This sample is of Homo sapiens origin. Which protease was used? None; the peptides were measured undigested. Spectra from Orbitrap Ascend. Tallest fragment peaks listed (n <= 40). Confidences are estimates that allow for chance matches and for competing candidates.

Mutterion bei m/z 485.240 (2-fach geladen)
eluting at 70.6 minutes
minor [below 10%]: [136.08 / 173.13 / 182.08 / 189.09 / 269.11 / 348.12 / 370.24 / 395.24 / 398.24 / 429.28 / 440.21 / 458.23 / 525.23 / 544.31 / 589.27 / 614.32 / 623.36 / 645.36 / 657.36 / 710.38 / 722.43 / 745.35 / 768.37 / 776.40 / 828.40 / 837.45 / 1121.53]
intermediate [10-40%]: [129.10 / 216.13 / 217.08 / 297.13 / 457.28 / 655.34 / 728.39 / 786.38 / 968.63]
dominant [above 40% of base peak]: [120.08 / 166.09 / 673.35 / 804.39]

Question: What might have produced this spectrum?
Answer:
1) SKAGISEMF (almost certain)

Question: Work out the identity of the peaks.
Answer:
* 120.08 = imm. F
* 166.09 = y1
* 673.35 = b7
* 804.39 = b8
* 297.13 = y2
* 457.28 = b5
* 655.34 = b7-18
* 786.38 = b8-18
* 216.13 = b2
* 217.08 = int. SE
* 348.12 = int. SEM
* 645.36 = a7
* 189.09 = int. SE-28
* 429.28 = a5
* 370.24 = int. KAGI
* 776.40 = a8
* 544.31 = b6

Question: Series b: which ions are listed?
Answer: b2, b5, b6, b7 and b8.

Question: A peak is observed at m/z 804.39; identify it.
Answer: mz=804.39; ion=b8; description=the first 8 residues (SKAGISEM), charge 1+